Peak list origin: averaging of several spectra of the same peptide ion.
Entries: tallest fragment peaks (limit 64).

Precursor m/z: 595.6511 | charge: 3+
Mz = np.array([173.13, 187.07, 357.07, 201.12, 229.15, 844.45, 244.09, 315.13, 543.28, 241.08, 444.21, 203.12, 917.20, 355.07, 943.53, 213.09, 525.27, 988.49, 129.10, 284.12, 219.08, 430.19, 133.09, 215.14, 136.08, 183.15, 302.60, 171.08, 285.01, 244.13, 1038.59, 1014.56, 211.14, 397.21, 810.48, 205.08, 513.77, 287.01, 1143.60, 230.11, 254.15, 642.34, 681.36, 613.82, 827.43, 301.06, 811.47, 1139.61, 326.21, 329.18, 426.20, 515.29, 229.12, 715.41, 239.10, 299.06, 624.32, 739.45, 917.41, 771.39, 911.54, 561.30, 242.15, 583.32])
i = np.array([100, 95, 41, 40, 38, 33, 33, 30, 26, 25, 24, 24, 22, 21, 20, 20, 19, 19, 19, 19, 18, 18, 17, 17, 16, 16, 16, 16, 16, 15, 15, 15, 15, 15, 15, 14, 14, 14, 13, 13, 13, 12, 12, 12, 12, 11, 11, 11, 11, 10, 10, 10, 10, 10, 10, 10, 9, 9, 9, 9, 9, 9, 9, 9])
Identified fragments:
mz,ion
205.08,y(2)
715.41,y(6)
844.45,y(7)
943.53,y(8)
1014.56,y(9)
1143.60,y(10)
201.12,b(2)
329.18,b(3)
444.21,b(4)
543.28,b(5)
642.34,b(6)
771.39,b(7)
613.82,b(11)++
187.07,y(2)-H2O
315.13,y(3)-H2O
827.43,y(7)-NH3
426.20,b(4)-H2O
525.27,b(5)-H2O
173.13,a(2)
515.29,a(5)
229.12,internal VE
242.15,internal LQ
244.09,internal QD
Sequence: TVQDVVEAVERLLQEG
Confidence: near certain, 99%
Modified residues: none
Intensity explained: 46%
Cleavages seen: 11 of 15
Order not fixed by the main ion series: T1-V2, L12-Q14, E15-G16

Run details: Derived from Escherichia coli. Acquired with HCD fragmentation.